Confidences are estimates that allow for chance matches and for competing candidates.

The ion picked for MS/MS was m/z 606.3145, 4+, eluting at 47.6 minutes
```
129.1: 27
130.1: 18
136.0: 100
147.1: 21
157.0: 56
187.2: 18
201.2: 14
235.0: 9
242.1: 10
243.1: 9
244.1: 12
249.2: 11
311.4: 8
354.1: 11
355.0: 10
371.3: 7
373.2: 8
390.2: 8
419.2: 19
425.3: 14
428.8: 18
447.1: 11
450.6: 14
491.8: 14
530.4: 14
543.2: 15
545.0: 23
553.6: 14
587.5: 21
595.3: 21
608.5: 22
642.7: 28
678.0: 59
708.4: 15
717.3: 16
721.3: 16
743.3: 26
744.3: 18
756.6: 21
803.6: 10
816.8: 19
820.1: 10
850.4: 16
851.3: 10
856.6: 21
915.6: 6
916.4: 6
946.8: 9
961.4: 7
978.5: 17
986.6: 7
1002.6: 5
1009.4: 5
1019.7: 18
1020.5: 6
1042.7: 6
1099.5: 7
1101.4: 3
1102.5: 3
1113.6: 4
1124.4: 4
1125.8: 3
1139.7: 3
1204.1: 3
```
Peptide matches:
- LAGKDHSASFSNSTYLQNQLLK	confident
Modified residues: none
Molecular formula: C106H168N30O35
Calculated mass: 2421.2288 Da
Precursor mass error: +0.0 ppm
Share of listed intensity explained: 46%
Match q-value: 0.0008
Protein: Myotubularin-related protein 13 (Sbf2, E9PXF8)
Position in protein: 1313-1334
Protein's organism: Mus musculus
Stretches of unproven order: L1-G3, K4-S11, S13-T14, Q17-N18
Assignments: 129.1 y1-H2O; 136.0 imm Y; 147.1 y1; 157.0 a2; 187.2 y3^2; 242.1 b3; 373.2 y3; 428.8 y7^2; 608.5 b12^2; 678.0 b19-H2O^3; 743.3 y6; 850.4 b9-NH3; 851.3 b9-NH3 M+1; 856.6 y7; 961.4 b18^2; 986.6 a10; 1002.6 y8-NH3; 1019.7 y8; 1020.5 y8 M+1; 1101.4 b11

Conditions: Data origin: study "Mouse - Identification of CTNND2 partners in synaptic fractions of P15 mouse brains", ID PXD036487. Sample species: Mus musculus. The study seeks binding partners of the synaptic protein CTNND2 (delta-catenin) in developing synapses. Synaptic membrane fractions from postnatal day 15 mouse brains were immunoprecipitated with an anti-CTNND2 antibody or control rabbit IgG, and the bound proteins were identified by LC-MS/MS. Sample conditions: strain: Swiss; material: brain synaptic membrane fraction; time: postnatal day 15. The protease used was trypsin. The spectra come from Orbitrap Fusion, and fragmentation was by HCD. The fragment scans are low resolution (about ±0.5 m/z).